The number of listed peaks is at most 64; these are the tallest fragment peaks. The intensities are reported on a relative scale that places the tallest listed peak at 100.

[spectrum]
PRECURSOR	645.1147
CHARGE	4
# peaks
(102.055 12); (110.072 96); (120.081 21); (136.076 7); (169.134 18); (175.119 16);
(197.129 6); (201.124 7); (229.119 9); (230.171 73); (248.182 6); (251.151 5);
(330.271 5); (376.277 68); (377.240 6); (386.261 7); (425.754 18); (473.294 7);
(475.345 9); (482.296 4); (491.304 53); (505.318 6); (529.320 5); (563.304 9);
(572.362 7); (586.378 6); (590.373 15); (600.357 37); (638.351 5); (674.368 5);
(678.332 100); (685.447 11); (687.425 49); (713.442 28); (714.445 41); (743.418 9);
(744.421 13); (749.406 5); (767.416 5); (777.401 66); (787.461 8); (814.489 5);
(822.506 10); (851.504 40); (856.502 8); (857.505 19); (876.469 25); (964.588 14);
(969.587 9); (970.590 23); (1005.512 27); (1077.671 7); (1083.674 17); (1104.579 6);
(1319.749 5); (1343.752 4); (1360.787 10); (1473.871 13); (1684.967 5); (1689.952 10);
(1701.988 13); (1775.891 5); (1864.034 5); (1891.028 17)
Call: [TMT6plex]-FGEDVVEVIK[TMT6plex]DSNPVDK[TMT6plex] (99%)
Chemical formula: C107[13C]12H192N23[15N]3O36
Error: -0.4 ppm
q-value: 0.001
Residues the ladder does not order: G2-E3, K10-D11, S12-N13
Peak assignments:
102.055 → imm E
120.081 → imm F
169.134 → internal PV-CO
197.129 → internal PV
201.124 → internal VE-CO
229.119 → internal VE
230.171 → tag ion
376.277 → y1
377.240 → b1
473.294 → y2-H2O
491.304 → y2
563.304 → b3
572.362 → y3-H2O
586.378 → internal IK[TMT6plex]D
590.373 → y3
674.368 → internal K[TMT6plex]DSN
678.332 → b4
685.447 → internal VIK[TMT6plex]D
687.425 → y4
749.406 → a5
777.401 → b5
876.469 → b6
1005.512 → b7
1104.579 → b8
1343.752 → y8-NH3
1360.787 → y8
1473.871 → y9
1684.967 → y11-NH3
1689.952 → b11
1701.988 → y11
1891.028 → b13

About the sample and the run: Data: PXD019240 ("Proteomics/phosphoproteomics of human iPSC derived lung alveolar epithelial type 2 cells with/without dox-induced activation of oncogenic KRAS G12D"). The sample analysed here came from Homo sapiens. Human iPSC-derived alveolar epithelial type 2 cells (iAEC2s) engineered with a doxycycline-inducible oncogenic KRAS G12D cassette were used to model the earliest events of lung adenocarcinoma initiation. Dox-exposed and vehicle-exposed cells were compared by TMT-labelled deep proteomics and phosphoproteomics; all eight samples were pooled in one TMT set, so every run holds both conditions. enzyme=trypsin. Mass spectrometer: Q Exactive HF-X. Peaks come from MaxQuant's processed lists, in which most multiply charged fragments are given as 1+.